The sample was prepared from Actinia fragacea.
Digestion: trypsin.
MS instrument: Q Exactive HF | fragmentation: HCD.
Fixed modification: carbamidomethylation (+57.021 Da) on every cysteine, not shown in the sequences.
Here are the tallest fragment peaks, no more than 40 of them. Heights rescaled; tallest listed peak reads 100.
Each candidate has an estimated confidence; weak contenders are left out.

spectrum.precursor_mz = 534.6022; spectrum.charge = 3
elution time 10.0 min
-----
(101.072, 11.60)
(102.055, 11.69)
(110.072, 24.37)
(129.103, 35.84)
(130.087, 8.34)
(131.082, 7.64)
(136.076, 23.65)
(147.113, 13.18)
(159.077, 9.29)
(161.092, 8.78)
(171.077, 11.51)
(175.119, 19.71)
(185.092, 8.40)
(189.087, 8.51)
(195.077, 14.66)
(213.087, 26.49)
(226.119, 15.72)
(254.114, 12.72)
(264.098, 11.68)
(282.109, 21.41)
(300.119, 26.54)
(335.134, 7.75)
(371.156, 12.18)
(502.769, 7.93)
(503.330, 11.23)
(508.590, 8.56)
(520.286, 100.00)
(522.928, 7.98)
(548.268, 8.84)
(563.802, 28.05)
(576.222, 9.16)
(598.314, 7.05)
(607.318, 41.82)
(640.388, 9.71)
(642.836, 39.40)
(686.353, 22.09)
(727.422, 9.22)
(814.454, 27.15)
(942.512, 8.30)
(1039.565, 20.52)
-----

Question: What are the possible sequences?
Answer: [Acetyl]-STSASSPQSSHSLKR, very strong

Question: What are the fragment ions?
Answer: 101.072 = Imm-Q | 102.055 = a1+ | 110.072 = Imm-H | 131.082 = int SA-CO | 159.077 = int SA | 161.092 = int TS-CO | 171.077 = int TS-H2O | 175.119 = y1+ | 185.092 = int SP | 189.087 = int TS | 213.087 = b2-H2O+ | 226.119 = int PQ | 300.119 = b3-H2O+ | 371.156 = b4-H2O+ | 503.330 = y4+ | 520.286 = y9++ | 563.802 = y10++ | 598.314 = y11-H2O++ | 607.318 = y11++ | 640.388 = y5+ | 642.836 = y12++ | 686.353 = y13++ | 727.422 = y6+ | 814.454 = y7+ | 942.512 = y8+ | 1039.565 = y9+

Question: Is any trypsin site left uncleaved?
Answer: 1 missed: after K14.

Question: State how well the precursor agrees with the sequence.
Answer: The expected m/z is 534.6008, making the error +2.7 ppm.

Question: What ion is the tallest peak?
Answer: The signal at m/z 520.286 corresponds to y9++, namely the last 9 residues (PQSSHSLKR), charge 2+.

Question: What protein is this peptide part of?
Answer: Coiled-coil domain-containing protein CG32809-like isoform X3 (LOC116302944, A0A6P8IMI1, Actinia tenebrosa), residues 2 to 16.